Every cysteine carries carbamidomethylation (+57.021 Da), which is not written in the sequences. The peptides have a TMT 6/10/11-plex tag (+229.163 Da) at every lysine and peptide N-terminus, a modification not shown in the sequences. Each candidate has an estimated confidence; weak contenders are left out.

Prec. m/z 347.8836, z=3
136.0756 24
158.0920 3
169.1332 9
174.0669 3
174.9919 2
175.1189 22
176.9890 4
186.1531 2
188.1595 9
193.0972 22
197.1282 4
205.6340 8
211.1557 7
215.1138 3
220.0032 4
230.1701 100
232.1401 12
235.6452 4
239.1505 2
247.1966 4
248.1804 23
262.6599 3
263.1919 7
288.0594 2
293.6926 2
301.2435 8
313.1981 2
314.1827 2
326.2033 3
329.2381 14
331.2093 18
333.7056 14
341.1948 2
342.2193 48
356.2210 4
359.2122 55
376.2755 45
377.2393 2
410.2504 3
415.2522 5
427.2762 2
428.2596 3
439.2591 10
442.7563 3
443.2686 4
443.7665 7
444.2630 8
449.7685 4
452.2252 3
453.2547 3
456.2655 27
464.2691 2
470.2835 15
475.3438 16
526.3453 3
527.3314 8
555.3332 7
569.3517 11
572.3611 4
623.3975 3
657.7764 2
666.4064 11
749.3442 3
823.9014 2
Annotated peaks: 230.1701 (intact tag), 359.2122 (b(1)), 342.2193 (y(6)^2), 456.2655 (b(2)), 175.1189 (y(1)), 331.2093 (y(3)), 470.2835 (y(4)-17), 333.7056 (y(6)-17^2), 232.1401 (y(2)), 569.3517 (y(5)-17), 666.4064 (y(6)-17), 555.3332 (b(3)), 235.6452 (y(4)-17^2), 356.2210 (b(4)^2), 215.1138 (y(2)-17), 158.0920 (y(1)-17), 313.1981 (y(3)-18), 293.6926 (y(5)^2), 314.1827 (y(3)-17)
Top candidate: EPVRVGR
Probability correct: 0.99
Modifications: only the fixed ones | Molecular formula: C42[13C]4H81N14[15N]O12 | Matched intensity: 54% | Backbone bonds with an ion: 6 of 6 | Protein: Acyl-coenzyme A thioesterase 2, mitochondrial (ACOT2, P49753) | Position in protein: 199-205 | Residues the ladder does not order: none

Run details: The specimen is from Homo sapiens. Conditions of this sample: material: lung tissue; clinical group: never-smoker lung adenocarcinoma without EGFR or ALK alteration; extract: tryptic peptides, high-pH reversed-phase fraction, global proteome; fraction: 6. The proteins had been digested by trypsin. Which instrument and fragmentation? Q Exactive and HCD.